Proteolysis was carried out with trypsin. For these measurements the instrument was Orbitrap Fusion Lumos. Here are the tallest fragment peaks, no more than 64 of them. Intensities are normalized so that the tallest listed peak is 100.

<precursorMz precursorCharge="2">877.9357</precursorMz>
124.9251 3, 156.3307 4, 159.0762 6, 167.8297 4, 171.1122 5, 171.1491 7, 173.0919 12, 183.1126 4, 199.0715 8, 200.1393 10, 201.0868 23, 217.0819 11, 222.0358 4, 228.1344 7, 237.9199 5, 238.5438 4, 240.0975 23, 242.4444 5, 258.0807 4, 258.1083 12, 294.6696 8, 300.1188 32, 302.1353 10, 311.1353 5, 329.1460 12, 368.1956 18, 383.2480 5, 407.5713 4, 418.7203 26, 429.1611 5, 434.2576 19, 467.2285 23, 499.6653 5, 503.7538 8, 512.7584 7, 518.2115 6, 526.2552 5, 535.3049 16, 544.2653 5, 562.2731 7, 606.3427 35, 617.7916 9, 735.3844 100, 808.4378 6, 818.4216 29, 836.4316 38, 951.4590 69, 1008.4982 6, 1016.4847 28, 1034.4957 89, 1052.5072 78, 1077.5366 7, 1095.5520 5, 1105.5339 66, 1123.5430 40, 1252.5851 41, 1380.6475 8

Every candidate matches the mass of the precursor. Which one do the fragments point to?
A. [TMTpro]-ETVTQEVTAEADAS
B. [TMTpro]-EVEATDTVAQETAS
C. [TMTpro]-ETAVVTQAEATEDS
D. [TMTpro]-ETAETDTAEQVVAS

Result: D, [TMTpro]-ETAETDTAEQVVAS.

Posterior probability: 0.99
Peaks accounted for: b4 at 735.3844 | b7-H2O at 1034.4957 | b7 at 1052.5072 | b6 at 951.4590 | b8-H2O at 1105.5339 | b9 at 1252.5851 | b8 at 1123.5430 | b5 at 836.4316 | b3 at 606.3427 | b5-H2O at 818.4216 | internal-EQ-H2O at 240.0975 | internal-AE at 201.0868 | b1 at 434.2576 | b2 at 535.3049 | internal-EQ at 258.1083 | internal-TA at 173.0919 | internal-AEQ at 329.1460 | internal-TD at 217.0819 | internal-TAE at 302.1353 | internal-QV-CO at 200.1393 | internal-TD-H2O at 199.0715 | b10 at 1380.6475 | internal-QV at 228.1344 | y2-H2O at 159.0762 | a5 at 808.4378 | a8 at 1095.5520 | internal-VA at 171.1122 | internal-AEQ-H2O at 311.1353